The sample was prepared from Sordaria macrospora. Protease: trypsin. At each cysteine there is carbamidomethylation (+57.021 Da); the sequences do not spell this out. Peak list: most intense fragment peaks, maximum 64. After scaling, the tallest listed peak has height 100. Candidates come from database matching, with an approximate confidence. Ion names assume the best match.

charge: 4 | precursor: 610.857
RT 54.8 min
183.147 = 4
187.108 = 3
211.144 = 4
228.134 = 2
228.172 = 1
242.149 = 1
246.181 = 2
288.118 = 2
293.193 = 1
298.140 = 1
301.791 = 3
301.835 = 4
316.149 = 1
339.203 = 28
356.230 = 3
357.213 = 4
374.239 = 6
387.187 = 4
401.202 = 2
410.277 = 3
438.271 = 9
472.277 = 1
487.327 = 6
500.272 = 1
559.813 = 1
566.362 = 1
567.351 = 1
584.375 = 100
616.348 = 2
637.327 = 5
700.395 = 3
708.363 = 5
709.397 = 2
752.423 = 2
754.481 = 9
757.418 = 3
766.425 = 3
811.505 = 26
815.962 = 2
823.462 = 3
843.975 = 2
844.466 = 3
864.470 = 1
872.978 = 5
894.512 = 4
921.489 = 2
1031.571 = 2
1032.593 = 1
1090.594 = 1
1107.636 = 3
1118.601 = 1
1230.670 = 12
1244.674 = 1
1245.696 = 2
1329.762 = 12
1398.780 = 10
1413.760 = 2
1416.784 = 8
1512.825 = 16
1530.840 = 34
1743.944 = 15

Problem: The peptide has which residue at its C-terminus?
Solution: Lysine, symbol K.

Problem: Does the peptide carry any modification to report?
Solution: No.

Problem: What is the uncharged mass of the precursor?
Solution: Computed: 2439.399 Da. Method: (m/z − 1.00728) × 4.

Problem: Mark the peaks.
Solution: 246.181 is y2 +VK, 374.239 is y3 +Q, 487.327 is y4 +L, 584.375 is y5 +P, 754.481 is y7 +GI, 811.505 is y8 +G, 187.108 is b2 +VS, 316.149 is b3 +E, 387.187 is b4 +A, 500.272 is b5 +L, 637.327 is b6 +H, 708.363 is b7 +A, 921.489 is b9 +GR, 1329.762 is b13, 1416.784 is b14 +S, 1530.840 is b15 +N, 843.975 is b17(2+) +VG, 1743.944 is b18 +G, 228.172 is y2-18, 356.230 is y3-18, 357.213 is y3-17, 567.351 is y5-17, 298.140 is b3-18, 1398.780 is b14-18, 700.395 is b14-17(2+), 1512.825 is b15-18, 757.418 is b15-17(2+), 472.277 is a5, 183.147 is int. IP-28, 211.144 is int. IP, 228.134 is int. QV, 242.149 is int. LQ, 288.118 is int. SEA, 339.203 is int. PLQ, 401.202 is int. SEAL, 438.271 is int. PLQV

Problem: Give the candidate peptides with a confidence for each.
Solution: VSEALHAGRPVIVSNVGGIPLQVK
Conf.: 0.99
Close rivals: n/a

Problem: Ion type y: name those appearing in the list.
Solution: y2, y3, y4, y5, y7 and y8.

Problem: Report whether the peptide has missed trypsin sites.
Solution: No site was missed.